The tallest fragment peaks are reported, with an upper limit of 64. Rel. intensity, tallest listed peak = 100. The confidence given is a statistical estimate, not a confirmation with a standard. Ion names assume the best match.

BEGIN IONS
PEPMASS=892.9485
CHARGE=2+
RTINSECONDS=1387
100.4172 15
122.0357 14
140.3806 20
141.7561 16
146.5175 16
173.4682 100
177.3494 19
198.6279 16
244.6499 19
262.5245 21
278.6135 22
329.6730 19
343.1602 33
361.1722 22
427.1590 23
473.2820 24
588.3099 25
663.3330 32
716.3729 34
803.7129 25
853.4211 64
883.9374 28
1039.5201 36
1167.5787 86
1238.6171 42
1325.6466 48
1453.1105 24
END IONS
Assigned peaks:
| m/z | ion |
|---|---|
| 473.2820 | y4 |
| 588.3099 | y5 +D |
| 716.3729 | y6 +Q |
| 853.4211 | y7 +H |
| 1039.5201 | y9 +SV |
| 1167.5787 | y11 +GA |
| 1238.6171 | y12 +A |
| 1325.6466 | y13 +S |
| 663.3330 | y13^2+ |
| 361.1722 | b4 |
| 343.1602 | b4-H2O |
| 883.9374 | prec-H2O^2+ |
Best candidate: SSSVVSAGASVHQDVAQR [0.99]
Mods: none | Elemental formula: C72H121N25O28 | Calculated mass: 1783.8813 Da | Precursor mass error: +0.6 ppm | Protein: Ribosome biogenesis protein (rei1, B6K4Y2) | Organism: Schizosaccharomyces japonicus | Precursor neutral mass: 1783.882 Da | Order not shown by the fragments: S1-V4, G8-A9, S10-V11, V15-R18

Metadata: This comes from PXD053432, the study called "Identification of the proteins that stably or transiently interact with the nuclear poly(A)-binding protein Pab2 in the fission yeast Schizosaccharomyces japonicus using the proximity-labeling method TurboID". Sampled organism(s): Schizosaccharomyces japonicus. Conditions of this sample: material: vegetative cells; genotype: Pab2-TurboID fusion; treatment: bait: Pab2-TurboID proximity labeling; extract: streptavidin enrichment of biotinylated proteins. The peptides come from proteins digested with trypsin. The fragmentation method was HCD, and the measurements were made on Orbitrap Fusion.